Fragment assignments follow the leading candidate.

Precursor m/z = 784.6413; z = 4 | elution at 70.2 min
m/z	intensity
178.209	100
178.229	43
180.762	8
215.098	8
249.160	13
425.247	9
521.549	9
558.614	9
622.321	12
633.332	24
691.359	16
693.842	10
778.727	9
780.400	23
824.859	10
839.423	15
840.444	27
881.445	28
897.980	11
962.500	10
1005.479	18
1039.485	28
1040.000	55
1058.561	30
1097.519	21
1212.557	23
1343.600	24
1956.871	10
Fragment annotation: -
Best candidate: no reliable match
Precursor neutral mass: 3134.536 Da

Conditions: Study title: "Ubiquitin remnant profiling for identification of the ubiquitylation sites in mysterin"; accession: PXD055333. The sample material stems from Homo sapiens. The sample: strain: HEK293T; material: cells; genotype: mysterin RING finger mutant (H4014N) overexpression; extract: K-ε-GG ubiquitin remnant peptide enrichment. The peptides result from digestion with trypsin. Setup: Orbitrap Fusion Lumos, HCD.